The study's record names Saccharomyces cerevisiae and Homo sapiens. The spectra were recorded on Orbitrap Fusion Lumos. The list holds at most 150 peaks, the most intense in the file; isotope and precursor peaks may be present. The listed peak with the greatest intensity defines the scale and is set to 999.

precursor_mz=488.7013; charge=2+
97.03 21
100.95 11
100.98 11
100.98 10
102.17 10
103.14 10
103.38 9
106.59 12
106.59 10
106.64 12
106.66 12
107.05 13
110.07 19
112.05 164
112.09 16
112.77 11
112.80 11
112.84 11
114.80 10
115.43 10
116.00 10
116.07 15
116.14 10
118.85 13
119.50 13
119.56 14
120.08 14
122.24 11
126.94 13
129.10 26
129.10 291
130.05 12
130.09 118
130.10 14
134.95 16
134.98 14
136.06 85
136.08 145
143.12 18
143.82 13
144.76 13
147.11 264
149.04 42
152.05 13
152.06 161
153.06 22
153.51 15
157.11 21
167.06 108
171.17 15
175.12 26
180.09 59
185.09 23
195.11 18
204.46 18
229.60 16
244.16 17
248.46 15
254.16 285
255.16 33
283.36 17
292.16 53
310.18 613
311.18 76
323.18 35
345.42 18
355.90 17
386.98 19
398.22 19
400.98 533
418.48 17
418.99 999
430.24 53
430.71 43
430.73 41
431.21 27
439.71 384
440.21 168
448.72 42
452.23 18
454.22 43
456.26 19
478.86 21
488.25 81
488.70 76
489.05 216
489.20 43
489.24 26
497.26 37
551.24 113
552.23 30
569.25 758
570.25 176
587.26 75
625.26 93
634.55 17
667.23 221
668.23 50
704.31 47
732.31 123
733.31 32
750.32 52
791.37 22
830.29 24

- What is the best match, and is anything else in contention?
  RPS[+79.9663]MDYK - 99%

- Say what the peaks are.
  immonium R-NH3	112.09
y1-H2O	129.10
y1-NH3	130.09
y1-H2O isotope	130.10
immonium Y	136.08
y1	147.11
b2	254.16
b2 isotope	255.16
y2-H2O	292.16
y2	310.18
y2 isotope	311.18
b3-H3PO4	323.18
precursor-H3PO4++	439.71
precursor-H3PO4++ isotope	440.21
b4-H3PO4	454.22
precursor++	488.70
precursor++ isotope	489.20
b5-H3PO4	569.25
b5-H3PO4 isotope	570.25
y5-H3PO4	625.26
b5	667.23
b5 isotope	668.23
b6-H3PO4	732.31
b6-H3PO4 isotope	733.31
b6	830.29

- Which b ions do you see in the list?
  b2, b5 and b6.